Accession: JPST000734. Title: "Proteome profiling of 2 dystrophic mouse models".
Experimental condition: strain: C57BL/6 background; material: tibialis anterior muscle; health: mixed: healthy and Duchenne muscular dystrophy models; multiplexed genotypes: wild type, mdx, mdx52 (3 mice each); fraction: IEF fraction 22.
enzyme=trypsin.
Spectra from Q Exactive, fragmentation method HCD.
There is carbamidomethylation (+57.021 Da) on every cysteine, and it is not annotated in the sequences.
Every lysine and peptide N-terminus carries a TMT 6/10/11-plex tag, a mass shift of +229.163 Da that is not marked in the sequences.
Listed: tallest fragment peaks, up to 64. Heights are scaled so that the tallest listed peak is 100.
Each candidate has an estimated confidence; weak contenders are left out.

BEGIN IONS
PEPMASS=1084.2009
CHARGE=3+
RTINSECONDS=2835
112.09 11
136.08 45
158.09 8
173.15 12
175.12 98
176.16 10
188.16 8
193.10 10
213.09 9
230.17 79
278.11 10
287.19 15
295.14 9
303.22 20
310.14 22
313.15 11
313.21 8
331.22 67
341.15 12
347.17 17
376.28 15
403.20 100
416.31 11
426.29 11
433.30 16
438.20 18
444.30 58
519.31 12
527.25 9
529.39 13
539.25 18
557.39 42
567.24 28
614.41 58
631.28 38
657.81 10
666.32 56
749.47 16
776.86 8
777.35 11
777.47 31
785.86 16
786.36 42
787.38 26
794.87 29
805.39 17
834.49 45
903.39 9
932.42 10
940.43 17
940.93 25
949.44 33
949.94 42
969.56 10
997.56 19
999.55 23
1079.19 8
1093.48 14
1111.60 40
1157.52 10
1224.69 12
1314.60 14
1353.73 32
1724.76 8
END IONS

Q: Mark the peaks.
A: 175.12 is y1, 347.17 is y3, 805.39 is y7, 403.20 is y7++, 666.32 is y12++, 794.87 is y14++, 949.44 is y17++, 331.22 is b1, 444.30 is b2, 557.39 is b3, 614.41 is b4, 777.47 is b5, 834.49 is b6, 997.56 is b7, 1111.60 is b8, 1224.69 is b9, 1353.73 is b10, 158.09 is y1-NH3, 787.38 is y7-H2O, 903.39 is y8-NH3, 1314.60 is y12-NH3, 657.81 is y12-NH3++, 785.86 is y14-H2O++, 786.36 is y14-NH3++, 940.43 is y17-H2O++, 940.93 is y17-NH3++, 426.29 is b2-H2O, 303.22 is a1, 416.31 is a2, 529.39 is a3, 749.47 is a5, 969.56 is a7, 213.09 is PD internal, 278.11 is YN internal, 295.14 is PSQ-H2O internal, 310.14 is PPD internal, 313.15 is PSQ internal, 341.15 is PDQ internal, 438.20 is PPDQ internal, 527.25 is PSQVD internal, 567.24 is PPDQE internal, 112.09 is immonium R-NH3, 136.08 is immonium Y, 230.17 is cleaved tag, 949.94 is y17++ isotope

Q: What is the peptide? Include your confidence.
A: TLLGYGYNIEPPDQEPSQVDSQSRGDR
Estimated confidence: 99%

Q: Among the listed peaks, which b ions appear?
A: b1, b2, b3, b4, b5, b6, b7, b8, b9 and b10.